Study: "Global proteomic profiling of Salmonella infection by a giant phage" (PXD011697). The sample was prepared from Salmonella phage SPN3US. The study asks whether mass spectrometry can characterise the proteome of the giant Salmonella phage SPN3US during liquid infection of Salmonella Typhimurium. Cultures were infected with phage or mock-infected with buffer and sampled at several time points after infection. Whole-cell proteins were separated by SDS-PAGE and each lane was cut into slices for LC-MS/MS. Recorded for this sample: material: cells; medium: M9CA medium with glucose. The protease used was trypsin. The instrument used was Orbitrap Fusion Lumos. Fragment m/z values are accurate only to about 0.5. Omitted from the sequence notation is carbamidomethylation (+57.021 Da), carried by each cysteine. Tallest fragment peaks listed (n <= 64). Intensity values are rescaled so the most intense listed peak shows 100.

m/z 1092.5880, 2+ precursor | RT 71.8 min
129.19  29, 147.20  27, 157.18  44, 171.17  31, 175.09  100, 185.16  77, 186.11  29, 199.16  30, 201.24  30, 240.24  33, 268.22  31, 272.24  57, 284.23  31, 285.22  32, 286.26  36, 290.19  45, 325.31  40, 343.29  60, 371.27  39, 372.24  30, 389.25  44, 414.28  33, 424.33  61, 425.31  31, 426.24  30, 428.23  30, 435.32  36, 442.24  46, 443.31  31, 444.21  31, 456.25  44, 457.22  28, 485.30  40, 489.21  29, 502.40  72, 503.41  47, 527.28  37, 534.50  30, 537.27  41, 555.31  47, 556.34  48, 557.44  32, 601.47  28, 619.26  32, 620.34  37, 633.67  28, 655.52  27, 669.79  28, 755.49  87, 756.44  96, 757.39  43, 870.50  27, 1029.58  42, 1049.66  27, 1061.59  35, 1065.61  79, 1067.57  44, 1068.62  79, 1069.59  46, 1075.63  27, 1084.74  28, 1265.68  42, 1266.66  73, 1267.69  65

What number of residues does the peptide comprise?
Length: 21 residues.

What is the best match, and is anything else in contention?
{"AIVTGLYNSPTPTNPGVLVDR": "99%"}

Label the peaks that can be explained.
a2	157.18
y1	175.09
b2	185.16
b3	284.23
y2	290.19
y3	389.25
b5	442.24
y4	502.40
y10 2+	534.50
b6	555.31
y5	601.47
y12 2+	633.67
y7	755.49
y10-H2O	1049.66
y10	1067.57
y12	1265.68